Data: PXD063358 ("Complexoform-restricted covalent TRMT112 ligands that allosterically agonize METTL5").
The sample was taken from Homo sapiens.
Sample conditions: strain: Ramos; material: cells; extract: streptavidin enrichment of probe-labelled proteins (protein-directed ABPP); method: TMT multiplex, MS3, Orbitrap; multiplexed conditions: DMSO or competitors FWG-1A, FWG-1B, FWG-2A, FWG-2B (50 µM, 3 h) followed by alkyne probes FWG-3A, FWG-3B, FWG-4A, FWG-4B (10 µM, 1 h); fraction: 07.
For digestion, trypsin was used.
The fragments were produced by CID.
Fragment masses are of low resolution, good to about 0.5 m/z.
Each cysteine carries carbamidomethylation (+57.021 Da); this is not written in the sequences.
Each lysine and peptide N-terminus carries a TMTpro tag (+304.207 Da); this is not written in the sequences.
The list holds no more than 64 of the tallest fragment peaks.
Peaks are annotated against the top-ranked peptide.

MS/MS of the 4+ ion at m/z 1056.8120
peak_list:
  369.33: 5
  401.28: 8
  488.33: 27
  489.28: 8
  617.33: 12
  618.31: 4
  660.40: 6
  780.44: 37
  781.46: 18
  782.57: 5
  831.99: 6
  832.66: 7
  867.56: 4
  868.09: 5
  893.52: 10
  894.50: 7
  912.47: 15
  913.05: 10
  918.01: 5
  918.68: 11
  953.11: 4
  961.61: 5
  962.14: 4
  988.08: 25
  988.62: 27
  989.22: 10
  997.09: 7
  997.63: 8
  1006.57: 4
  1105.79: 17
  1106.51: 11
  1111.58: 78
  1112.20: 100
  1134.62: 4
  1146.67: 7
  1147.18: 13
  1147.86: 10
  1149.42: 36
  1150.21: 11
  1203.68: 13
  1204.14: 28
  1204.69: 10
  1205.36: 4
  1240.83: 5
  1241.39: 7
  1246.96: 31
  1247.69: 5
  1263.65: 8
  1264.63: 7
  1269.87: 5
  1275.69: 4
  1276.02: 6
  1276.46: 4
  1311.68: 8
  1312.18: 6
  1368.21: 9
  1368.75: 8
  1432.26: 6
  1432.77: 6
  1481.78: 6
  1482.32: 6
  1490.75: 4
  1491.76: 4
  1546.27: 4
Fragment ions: 401.28 y3, 488.33 y4, 617.33 y5, 780.44 y6, 893.52 y7, 1006.57 y8, 1134.62 y9, 1263.65 y10, 1490.75 y12, 369.33 b1++, 867.56 b10++, 961.61 b12++, 997.09 b13++, 1111.58 b15++, 1146.67 b16++, 1204.14 b17++, 1368.21 b20++, 988.62 y8-H2O, 489.28 y4 M+1, 618.31 y5 M+1, 781.46 y6 M+1, 894.50 y7 M+1, 1264.63 y10 M+1
ID: KPCVLILDDATSALDANSQLQVEQLLYESPER (99%)
Formula: C172[13C]14H305N43[15N]4O61S
Matched intensity: 41%
Species: Homo sapiens
Order taken from the database: P2-A10, T11-S12, L14-D15, S18-L20, Q21-V22, P30-R32